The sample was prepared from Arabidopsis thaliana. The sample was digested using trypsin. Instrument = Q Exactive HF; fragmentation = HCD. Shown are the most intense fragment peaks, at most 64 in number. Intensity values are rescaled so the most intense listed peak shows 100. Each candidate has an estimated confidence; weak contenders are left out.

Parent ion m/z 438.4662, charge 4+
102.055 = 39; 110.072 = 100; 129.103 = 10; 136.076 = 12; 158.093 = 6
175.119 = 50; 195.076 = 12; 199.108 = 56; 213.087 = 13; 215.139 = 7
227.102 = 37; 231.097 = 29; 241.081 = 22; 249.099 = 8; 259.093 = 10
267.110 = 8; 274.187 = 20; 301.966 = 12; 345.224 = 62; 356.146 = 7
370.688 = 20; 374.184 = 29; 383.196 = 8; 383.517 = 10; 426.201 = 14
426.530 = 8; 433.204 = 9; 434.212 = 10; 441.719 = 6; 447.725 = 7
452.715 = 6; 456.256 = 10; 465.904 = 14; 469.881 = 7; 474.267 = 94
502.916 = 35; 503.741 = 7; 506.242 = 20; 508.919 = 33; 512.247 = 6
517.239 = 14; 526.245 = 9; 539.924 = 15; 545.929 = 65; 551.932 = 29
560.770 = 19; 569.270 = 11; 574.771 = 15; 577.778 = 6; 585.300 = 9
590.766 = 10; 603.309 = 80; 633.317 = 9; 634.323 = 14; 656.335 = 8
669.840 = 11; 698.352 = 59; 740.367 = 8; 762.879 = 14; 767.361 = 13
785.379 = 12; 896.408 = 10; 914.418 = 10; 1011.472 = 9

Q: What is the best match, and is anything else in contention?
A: PEEGALREEHEEAVR
Assignment confidence: confident, 99%

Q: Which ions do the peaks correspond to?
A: {"102.055": "immonium E", "110.072": "immonium H", "158.093": "y1-NH3", "175.119": "y1", "199.108": "a2", "227.102": "b2", "231.097": "int EE-CO", "241.081": "int EE-H2O", "249.099": "int EH-H2O", "259.093": "int EE", "267.110": "int EH", "274.187": "y2", "345.224": "y3", "356.146": "b3", "370.688": "y6++", "383.517": "b10+++", "426.201": "y7-H2O++", "426.530": "b11+++", "433.204": "b8-NH3++", "434.212": "precursor-NH3++++", "441.719": "b8++", "456.256": "y4-H2O", "465.904": "y12+++", "474.267": "y4", "506.242": "b9++", "508.919": "y13+++", "526.245": "b14+++", "551.932": "y14+++", "569.270": "y9-NH3++", "574.771": "b10++", "577.778": "y9++", "585.300": "y5-H2O", "603.309": "y5", "634.323": "y10++", "669.840": "y11++", "698.352": "y12++", "740.367": "y6", "762.879": "y13++", "1011.472": "b9"}